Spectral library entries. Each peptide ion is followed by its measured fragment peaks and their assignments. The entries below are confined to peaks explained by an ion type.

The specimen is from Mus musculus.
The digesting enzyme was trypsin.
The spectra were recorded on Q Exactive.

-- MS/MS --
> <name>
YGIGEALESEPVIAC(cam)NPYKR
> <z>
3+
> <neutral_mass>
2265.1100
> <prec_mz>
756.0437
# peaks
136.076: 25 Y immonium, 157.134: 4 internal AL-CO, 169.133: 6 internal PV-CO, 175.119: 10 y1, 185.129: 6 internal AL, 187.072: 9 internal GE, 193.097: 4 a2, 197.129: 18 internal PV,
221.092: 28 b2, 258.109: 21 internal GEA, 371.192: 6 internal IGEA, 563.330: 23 y4, 609.327: 52 y10²⁺, 677.373: 10 y5, 781.886: 10 y13²⁺, 837.404: 33 y6,
908.442: 80 y7, 966.978: 19 y17²⁺, 1021.525: 31 y8, 1217.645: 100 y10, 1433.725: 9 y12, 1434.725: 11 y12 M+1
Est. probability: 0.99

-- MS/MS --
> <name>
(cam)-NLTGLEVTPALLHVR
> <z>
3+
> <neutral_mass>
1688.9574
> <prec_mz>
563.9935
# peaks
141.103: 3 internal PA-CO, 143.118: 13 internal GL-CO, 144.077: 10 a1, 169.098: 1 internal PA, 171.113: 4 internal GL, 172.072: 18 b1, 175.119: 4 y1, 201.124: 9 internal VT,
206.127: 2 y3²⁺, 215.140: 2 internal LT, 229.119: 3 internal EV, 243.134: 3 internal LE, 254.151: 2 internal LTG-H2O, 257.161: 58 a2, 268.130: 3 b2-NH3, 272.161: 4 internal LTG,
274.188: 4 y2, 282.146: 3 internal GLE-H2O, 282.182: 3 internal PAL, 285.156: 34 b2, 300.156: 4 internal GLE, 369.178: 12 b3-NH3, 386.204: 13 b3, 401.204: 11 internal TGLE,
403.256: 25 y7²⁺, 411.247: 10 y3, 425.216: 2 b4-H2O, 443.227: 6 b4, 524.331: 12 y4, 532.325: 2 internal PALLH, 637.417: 13 y5, 685.354: 2 b6,
708.456: 12 y6, 805.506: 100 y7, 906.554: 30 y8, 1005.627: 18 y9, 1134.669: 10 y10
Est. probability: 0.90

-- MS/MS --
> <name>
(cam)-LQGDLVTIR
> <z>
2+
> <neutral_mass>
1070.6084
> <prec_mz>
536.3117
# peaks
143.118: 96 a1, 158.093: 1 y1-NH3, 175.119: 11 y1, 187.144: 3 internal TI-CO, 201.124: 1 internal VT, 213.160: 2 internal LV, 215.139: 1 internal TI, 271.177: 4 a2,
286.140: 4 internal GDL, 288.203: 3 y2, 299.172: 6 b2, 372.224: 5 y3-NH3, 389.251: 16 y3, 442.255: 5 y8-H2O²⁺, 471.221: 4 b4, 488.320: 15 y4,
601.404: 42 y5, 716.431: 11 y6, 755.443: 1 y7-H2O, 756.426: 1 y7-NH3, 773.453: 100 y7, 883.501: 6 y8-H2O, 884.487: 25 y8-NH3, 901.512: 41 y8
Est. probability: 0.90